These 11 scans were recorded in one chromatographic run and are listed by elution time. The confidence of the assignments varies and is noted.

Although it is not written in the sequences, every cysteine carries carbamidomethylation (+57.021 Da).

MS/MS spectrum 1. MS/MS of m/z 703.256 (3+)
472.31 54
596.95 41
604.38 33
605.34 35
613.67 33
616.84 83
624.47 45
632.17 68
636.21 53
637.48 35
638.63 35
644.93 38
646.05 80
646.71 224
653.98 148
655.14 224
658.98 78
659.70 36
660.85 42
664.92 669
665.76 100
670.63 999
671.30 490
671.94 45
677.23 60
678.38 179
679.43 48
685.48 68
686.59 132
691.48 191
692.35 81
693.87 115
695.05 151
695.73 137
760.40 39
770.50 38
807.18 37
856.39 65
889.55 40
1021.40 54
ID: DSGHGDS(+79.97)EQGDSDHDVTNR (low) / DSGHGDSEQGDS(+79.97)DHDVTNR (very low) / DS(+79.97)GHGDSEQGDSDHDVTNR (very low)
Positional isomers that this scan does not fully resolve.
Neutral mass: 2106.746 Da
Labelled peaks for the leading candidate:
472.31 54 none
596.95 41 none
604.38 33 y5
605.34 35 none
613.67 33 none
616.84 83 none
624.47 45 none
632.17 68 none
636.21 53 none
637.48 35 none
638.63 35 none
644.93 38 none
646.05 80 none
646.71 224 none
653.98 148 none
655.14 224 none
658.98 78 none
659.70 36 none
660.85 42 none
664.92 669 y18^3
665.76 100 none
670.63 999 precursor-H3PO4^3
671.30 490 none
671.94 45 none
677.23 60 none
678.38 179 none
679.43 48 none
685.48 68 none
686.59 132 y12^2
691.48 191 none
692.35 81 none
693.87 115 none
695.05 151 none
695.73 137 none
760.40 39 none
770.50 38 y13^2
807.18 37 none
856.39 65 none
889.55 40 none
1021.40 54 none

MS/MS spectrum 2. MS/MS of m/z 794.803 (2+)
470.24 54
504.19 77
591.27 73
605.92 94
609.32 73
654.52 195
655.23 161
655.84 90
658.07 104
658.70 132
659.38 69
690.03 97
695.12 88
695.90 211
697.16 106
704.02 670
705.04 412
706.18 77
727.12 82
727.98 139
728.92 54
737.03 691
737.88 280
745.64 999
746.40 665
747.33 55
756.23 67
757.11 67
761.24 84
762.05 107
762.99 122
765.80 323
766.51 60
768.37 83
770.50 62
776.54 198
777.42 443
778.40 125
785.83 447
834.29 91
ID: ELESS(+79.97)EEGGSAEER (low) / ELES(+79.97)SEEGGSAEER (very low)
Positional isomers that this scan does not fully resolve.
Neutral mass: 1587.591 Da
Labelled peaks for the leading candidate:
470.24 54 none
504.19 77 y4
591.27 73 y5
605.92 94 none
609.32 73 none
654.52 195 none
655.23 161 none
655.84 90 none
658.07 104 none
658.70 132 none
659.38 69 none
690.03 97 none
695.12 88 none
695.90 211 none
697.16 106 none
704.02 670 none
705.04 412 none
706.18 77 none
727.12 82 none
727.98 139 none
728.92 54 none
737.03 691 none
737.88 280 none
745.64 999 precursor-H3PO4^2
746.40 665 none
747.33 55 none
756.23 67 none
757.11 67 none
761.24 84 none
762.05 107 none
762.99 122 none
765.80 323 none
766.51 60 none
768.37 83 none
770.50 62 none
776.54 198 none
777.42 443 none
778.40 125 none
785.83 447 precursor-H2O^2
834.29 91 y8

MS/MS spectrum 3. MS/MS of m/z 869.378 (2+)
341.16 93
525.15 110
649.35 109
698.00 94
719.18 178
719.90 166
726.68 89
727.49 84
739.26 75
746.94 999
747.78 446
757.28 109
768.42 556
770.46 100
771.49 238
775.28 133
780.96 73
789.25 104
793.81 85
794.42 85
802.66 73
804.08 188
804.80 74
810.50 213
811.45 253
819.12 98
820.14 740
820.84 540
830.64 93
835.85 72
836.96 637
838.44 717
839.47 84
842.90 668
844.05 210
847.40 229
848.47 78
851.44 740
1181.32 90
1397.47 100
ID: TTPS(+79.97)PKT(+79.97)PPGSGEPPK (very low) / TTPSPKT(+79.97)PPGS(+79.97)GEPPK (very low) / TTPS(+79.97)PKTPPGS(+79.97)GEPPK (very low)
Positional isomers that this scan does not fully resolve.
Neutral mass: 1736.741 Da
Labelled peaks for the leading candidate:
341.16 93 y3
525.15 110 none
649.35 109 none
698.00 94 none
719.18 178 none
719.90 166 y13^2
726.68 89 none
727.49 84 none
739.26 75 none
746.94 999 none
747.78 446 none
757.28 109 none
768.42 556 y8
770.46 100 none
771.49 238 none
775.28 133 b7-H3PO4
780.96 73 none
789.25 104 none
793.81 85 none
794.42 85 none
802.66 73 none
804.08 188 none
804.80 74 none
810.50 213 none
811.45 253 none
819.12 98 y15^2
820.14 740 precursor-H3PO4^2
820.84 540 none
830.64 93 none
835.85 72 none
836.96 637 none
838.44 717 none
839.47 84 none
842.90 668 none
844.05 210 none
847.40 229 y9-H2O
848.47 78 none
851.44 740 none
1181.32 90 none
1397.47 100 b13

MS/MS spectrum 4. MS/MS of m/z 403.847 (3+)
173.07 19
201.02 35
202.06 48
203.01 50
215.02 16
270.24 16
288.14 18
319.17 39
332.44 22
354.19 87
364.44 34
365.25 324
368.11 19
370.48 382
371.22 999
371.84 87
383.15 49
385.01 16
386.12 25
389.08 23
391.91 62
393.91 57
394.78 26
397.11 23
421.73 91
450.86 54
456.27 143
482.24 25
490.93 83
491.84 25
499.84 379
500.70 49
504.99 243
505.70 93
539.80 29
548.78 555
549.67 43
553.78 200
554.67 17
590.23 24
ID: LSS(+79.97)LRASTS(+79.97)K (low) / LSS(+79.97)LRAS(+79.97)TSK (very low) / LSS(+79.97)LRAST(+79.97)SK (very low)
Positional isomers that this scan does not fully resolve.
Neutral mass: 1208.519 Da
Labelled peaks for the leading candidate:
173.07 19 none
201.02 35 b2
202.06 48 none
203.01 50 none
215.02 16 none
270.24 16 none
288.14 18 none
319.17 39 b5^2
332.44 22 none
354.19 87 none
364.44 34 none
365.25 324 y6^2
368.11 19 none
370.48 382 none
371.22 999 precursor-H3PO4^3
371.84 87 none
383.15 49 b4-H3PO4
385.01 16 none
386.12 25 none
389.08 23 none
391.91 62 none
393.91 57 none
394.78 26 none
397.11 23 y3-H2O
421.73 91 y7^2
450.86 54 none
456.27 143 y8-H3PO4^2
482.24 25 none
490.93 83 none
491.84 25 none
499.84 379 y9-H3PO4^2
500.70 49 none
504.99 243 y8^2
505.70 93 none
539.80 29 none
548.78 555 y9^2
549.67 43 none
553.78 200 none
554.67 17 none
590.23 24 none

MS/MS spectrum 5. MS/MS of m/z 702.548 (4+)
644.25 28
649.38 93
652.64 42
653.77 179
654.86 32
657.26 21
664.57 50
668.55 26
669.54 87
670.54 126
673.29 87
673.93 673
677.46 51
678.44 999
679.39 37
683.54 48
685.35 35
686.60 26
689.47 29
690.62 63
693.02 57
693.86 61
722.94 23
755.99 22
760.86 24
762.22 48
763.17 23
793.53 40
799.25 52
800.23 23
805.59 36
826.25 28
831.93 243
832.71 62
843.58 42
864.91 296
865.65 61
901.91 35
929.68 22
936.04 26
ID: NT(+79.97)VDLVNTHHLHS(+79.97)SSDDEDDRLK (very low) / NT(+79.97)VDLVNTHHLHSSS(+79.97)DDEDDRLK (very low) / NT(+79.97)VDLVNTHHLHSS(+79.97)SDDEDDRLK (very low) / NTVDLVNTHHLHS(+79.97)SS(+79.97)DDEDDRLK (very low)
Positional isomers that this scan does not fully resolve.
Neutral mass: 2806.163 Da
Labelled peaks for the leading candidate:
644.25 28 none
649.38 93 none
652.64 42 none
653.77 179 b11-H2O^2
654.86 32 none
657.26 21 none
664.57 50 none
668.55 26 none
669.54 87 none
670.54 126 none
673.29 87 none
673.93 673 y11^2
677.46 51 none
678.44 999 precursor-H3PO4^4
679.39 37 none
683.54 48 none
685.35 35 none
686.60 26 none
689.47 29 none
690.62 63 none
693.02 57 none
693.86 61 none
722.94 23 none
755.99 22 none
760.86 24 none
762.22 48 none
763.17 23 none
793.53 40 none
799.25 52 none
800.23 23 none
805.59 36 none
826.25 28 none
831.93 243 none
832.71 62 none
843.58 42 none
864.91 296 none
865.65 61 none
901.91 35 none
929.68 22 none
936.04 26 none

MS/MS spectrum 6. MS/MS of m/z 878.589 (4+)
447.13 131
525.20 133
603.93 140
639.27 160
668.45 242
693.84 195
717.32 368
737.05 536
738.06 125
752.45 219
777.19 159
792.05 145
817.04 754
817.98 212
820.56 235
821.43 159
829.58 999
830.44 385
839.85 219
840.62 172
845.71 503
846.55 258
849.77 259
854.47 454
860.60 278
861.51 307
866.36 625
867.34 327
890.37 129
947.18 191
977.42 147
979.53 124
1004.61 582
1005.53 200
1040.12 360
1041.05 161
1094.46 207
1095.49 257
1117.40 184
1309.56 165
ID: VPTEEEDGS(+79.97)S(+79.97)LEADMECPNQRPTESSDVDK (very low) / VPT(+79.97)EEEDGSS(+79.97)LEADMECPNQRPTESSDVDK (very low) / VPT(+79.97)EEEDGS(+79.97)SLEADMECPNQRPTESSDVDK (very low)
Positional isomers that this scan does not fully resolve.
Neutral mass: 3510.327 Da
Labelled peaks for the leading candidate:
447.13 131 none
525.20 133 none
603.93 140 none
639.27 160 none
668.45 242 none
693.84 195 y18^3
717.32 368 b12^2
737.05 536 y13^2 or y19^3
738.06 125 none
752.45 219 none
777.19 159 none
792.05 145 none
817.04 754 y14^2
817.98 212 none
820.56 235 none
821.43 159 none
829.58 999 none
830.44 385 none
839.85 219 none
840.62 172 none
845.71 503 none
846.55 258 none
849.77 259 none
854.47 454 precursor-H3PO4^4
860.60 278 none
861.51 307 none
866.36 625 none
867.34 327 none
890.37 129 none
947.18 191 y16^2
977.42 147 y9
979.53 124 none
1004.61 582 y17^2
1005.53 200 none
1040.12 360 y18^2
1041.05 161 none
1094.46 207 none
1095.49 257 y19-H2O^2
1117.40 184 none
1309.56 165 none

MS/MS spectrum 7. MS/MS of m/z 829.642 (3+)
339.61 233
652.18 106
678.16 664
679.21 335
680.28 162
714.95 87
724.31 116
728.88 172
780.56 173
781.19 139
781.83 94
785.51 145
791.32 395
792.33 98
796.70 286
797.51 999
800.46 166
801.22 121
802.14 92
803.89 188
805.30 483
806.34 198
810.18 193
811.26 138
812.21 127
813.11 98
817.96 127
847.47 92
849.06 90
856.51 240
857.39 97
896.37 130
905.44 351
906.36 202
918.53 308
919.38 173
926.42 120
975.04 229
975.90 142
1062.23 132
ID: SNSSYLGSDEMGS(+79.97)GDELPCDMR (low) / SNSSYLGS(+79.97)DEMGSGDELPCDMR (very low) / SNSS(+79.97)YLGSDEMGSGDELPCDMR (very low) / S(+79.97)NSSYLGSDEMGSGDELPCDMR (very low)
Positional isomers that this scan does not fully resolve.
Neutral mass: 2485.904 Da
Labelled peaks for the leading candidate:
339.61 233 y5^2
652.18 106 b6
678.16 664 y5
679.21 335 y5 isotope
680.28 162 none
714.95 87 none
724.31 116 y12^2
728.88 172 none
780.56 173 none
781.19 139 none
781.83 94 none
785.51 145 none
791.32 395 y6
792.33 98 y6 isotope
796.70 286 none
797.51 999 none
800.46 166 none
801.22 121 none
802.14 92 none
803.89 188 none
805.30 483 none
806.34 198 none
810.18 193 none
811.26 138 none
812.21 127 none
813.11 98 none
817.96 127 none
847.47 92 none
849.06 90 b16^2
856.51 240 b17-H3PO4^2
857.39 97 none
896.37 130 b17-H2O^2
905.44 351 b17^2
906.36 202 none
918.53 308 y16^2
919.38 173 none
926.42 120 none
975.04 229 y17^2
975.90 142 none
1062.23 132 none

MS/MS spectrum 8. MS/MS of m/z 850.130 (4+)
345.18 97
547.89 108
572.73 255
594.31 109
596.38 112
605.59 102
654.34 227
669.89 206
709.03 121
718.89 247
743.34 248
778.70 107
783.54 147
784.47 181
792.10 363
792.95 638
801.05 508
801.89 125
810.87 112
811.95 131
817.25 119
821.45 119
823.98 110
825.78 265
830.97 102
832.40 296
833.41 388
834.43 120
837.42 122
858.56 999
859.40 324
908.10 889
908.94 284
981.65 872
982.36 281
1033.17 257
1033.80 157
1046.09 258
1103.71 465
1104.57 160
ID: VKAS(+79.97)PITNDGEDEFVPSDGLDKDEYAFSSGK (medium) / VKASPIT(+79.97)NDGEDEFVPSDGLDKDEYAFSSGK (very low)
Positional isomers that this scan does not fully resolve.
Neutral mass: 3396.491 Da
Labelled peaks for the leading candidate:
345.18 97 none
547.89 108 b11-H3PO4^2
572.73 255 y16^3
594.31 109 none
596.38 112 y6
605.59 102 b12-H3PO4^2 or y17^3
654.34 227 b12^2
669.89 206 b13-H3PO4^2
709.03 121 y13^2
718.89 247 b13^2
743.34 248 b14-H3PO4^2
778.70 107 none
783.54 147 none
784.47 181 none
792.10 363 none
792.95 638 none
801.05 508 y15-H2O^2
801.89 125 none
810.87 112 none
811.95 131 none
817.25 119 none
821.45 119 none
823.98 110 none
825.78 265 precursor-H3PO4^4
830.97 102 none
832.40 296 none
833.41 388 none
834.43 120 none
837.42 122 none
858.56 999 y16^2
859.40 324 none
908.10 889 y17^2
908.94 284 none
981.65 872 y18^2
982.36 281 none
1033.17 257 none
1033.80 157 none
1046.09 258 y19^2
1103.71 465 y20^2
1104.57 160 none

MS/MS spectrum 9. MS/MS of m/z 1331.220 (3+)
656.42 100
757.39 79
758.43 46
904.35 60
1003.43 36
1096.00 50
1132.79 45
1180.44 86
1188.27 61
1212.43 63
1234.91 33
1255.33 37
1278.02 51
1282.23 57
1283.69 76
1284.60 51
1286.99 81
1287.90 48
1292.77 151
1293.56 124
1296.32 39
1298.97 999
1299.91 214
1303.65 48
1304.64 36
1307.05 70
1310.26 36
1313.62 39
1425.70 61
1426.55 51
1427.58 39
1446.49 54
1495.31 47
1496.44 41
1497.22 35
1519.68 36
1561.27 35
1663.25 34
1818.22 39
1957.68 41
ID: IDEPNTPYHNMIGDDEDAYS(+79.97)DSEGNEVM(+15.99)TPDILAK (medium) / IDEPNTPYHNMIGDDEDAYSDS(+79.97)EGNEVM(+15.99)TPDILAK (very low) / IDEPNT(+79.97)PYHNMIGDDEDAYSDSEGNEVM(+15.99)TPDILAK (very low)
Positional isomers that this scan does not fully resolve.
Neutral mass: 3990.638 Da
Labelled peaks for the leading candidate:
656.42 100 y6
757.39 79 y7
758.43 46 y7 isotope
904.35 60 y8
1003.43 36 y9
1096.00 50 b19^2
1132.79 45 y10
1180.44 86 none
1188.27 61 b21-H3PO4^2
1212.43 63 y32^3
1234.91 33 y23-H3PO4^2
1255.33 37 none
1278.02 51 none
1282.23 57 none
1283.69 76 none
1284.60 51 none
1286.99 81 none
1287.90 48 none
1292.77 151 none
1293.56 124 none
1296.32 39 b23-H3PO4^2
1298.97 999 precursor-H3PO4^3
1299.91 214 none
1303.65 48 y12
1304.64 36 y12 isotope
1307.05 70 none
1310.26 36 none
1313.62 39 none
1425.70 61 b12
1426.55 51 b12 isotope
1427.58 39 none
1446.49 54 b26-H3PO4^2
1495.31 47 none
1496.44 41 none
1497.22 35 none
1519.68 36 y14
1561.27 35 none
1663.25 34 y30-H3PO4^2
1818.22 39 none
1957.68 41 none

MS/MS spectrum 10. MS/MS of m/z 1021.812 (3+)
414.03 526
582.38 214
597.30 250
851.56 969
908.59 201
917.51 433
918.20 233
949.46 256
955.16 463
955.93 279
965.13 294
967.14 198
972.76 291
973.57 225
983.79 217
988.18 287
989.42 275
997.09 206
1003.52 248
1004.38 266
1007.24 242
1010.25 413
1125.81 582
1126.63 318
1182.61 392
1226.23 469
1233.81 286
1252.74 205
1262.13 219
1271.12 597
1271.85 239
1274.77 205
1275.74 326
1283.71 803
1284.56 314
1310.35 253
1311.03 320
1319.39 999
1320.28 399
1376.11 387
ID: SLLLADSNGYTNLPDVVQPSHS(+79.97)PTENSK (low) / SLLLADSNGYTNLPDVVQPS(+79.97)HSPTENSK (very low) / SLLLADSNGYTNLPDVVQPSHSPTENS(+79.97)K (very low) / SLLLADSNGYTNLPDVVQPSHSPT(+79.97)ENSK (very low)
Positional isomers that this scan does not fully resolve.
Neutral mass: 3062.414 Da
Labelled peaks for the leading candidate:
414.03 526 none
582.38 214 y10^2
597.30 250 y11-H3PO4^2
851.56 969 y15^2
908.59 201 none
917.51 433 y25^3
918.20 233 none
949.46 256 none
955.16 463 y26^3
955.93 279 none
965.13 294 y17^2
967.14 198 none
972.76 291 none
973.57 225 none
983.79 217 none
988.18 287 none
989.42 275 none
997.09 206 none
1003.52 248 none
1004.38 266 none
1007.24 242 none
1010.25 413 none
1125.81 582 y20^2
1126.63 318 none
1182.61 392 y21^2
1226.23 469 y22^2
1233.81 286 none
1252.74 205 none
1262.13 219 none
1271.12 597 none
1271.85 239 none
1274.77 205 y23-H2O^2
1275.74 326 none
1283.71 803 y23^2
1284.56 314 none
1310.35 253 none
1311.03 320 none
1319.39 999 y24^2
1320.28 399 none
1376.11 387 y25^2

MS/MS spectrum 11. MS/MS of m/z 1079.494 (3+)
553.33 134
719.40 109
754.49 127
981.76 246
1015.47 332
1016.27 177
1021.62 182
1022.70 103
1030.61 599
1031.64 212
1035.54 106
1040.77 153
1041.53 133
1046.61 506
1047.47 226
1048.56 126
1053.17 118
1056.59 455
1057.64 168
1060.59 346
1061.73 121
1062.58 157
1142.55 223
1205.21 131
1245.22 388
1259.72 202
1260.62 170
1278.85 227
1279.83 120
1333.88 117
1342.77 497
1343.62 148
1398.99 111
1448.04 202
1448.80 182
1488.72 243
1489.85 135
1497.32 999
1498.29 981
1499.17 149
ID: VQPPSPLPSS(+79.97)IDSNSS(+79.97)PEEATQFQPIVPK (very low) / VQPPSPLPS(+79.97)SIDSNSS(+79.97)PEEATQFQPIVPK (very low) / VQPPSPLPSSIDSNS(+79.97)S(+79.97)PEEATQFQPIVPK (very low) / VQPPSPLPSSIDS(+79.97)NSS(+79.97)PEEATQFQPIVPK (very low)
Positional isomers that this scan does not fully resolve.
Neutral mass: 3235.460 Da
Labelled peaks for the leading candidate:
553.33 134 y5
719.40 109 b7
754.49 127 none
981.76 246 none
1015.47 332 none
1016.27 177 none
1021.62 182 none
1022.70 103 none
1030.61 599 none
1031.64 212 none
1035.54 106 none
1040.77 153 none
1041.53 133 none
1046.61 506 none
1047.47 226 none
1048.56 126 none
1053.17 118 none
1056.59 455 none
1057.64 168 none
1060.59 346 none
1061.73 121 none
1062.58 157 none
1142.55 223 none
1205.21 131 b22^2
1245.22 388 none
1259.72 202 y22^2
1260.62 170 none
1278.85 227 b23^2
1279.83 120 none
1333.88 117 none
1342.77 497 b24^2
1343.62 148 none
1398.99 111 b26-H3PO4^2 or y25-H2O^2
1448.04 202 none
1448.80 182 none
1488.72 243 none
1489.85 135 none
1497.32 999 b27^2
1498.29 981 none
1499.17 149 none

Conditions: The sample was sourced from Mus musculus. Recorded for this sample: material: hippocampus; time: 9 months of age; extract: TiO2-enriched phosphopeptides. The proteins had been digested by trypsin. The measurements used LTQ Orbitrap Elite as the mass spectrometer and CID for fragmentation. MS2 resolution: low (0.5 m/z tolerance).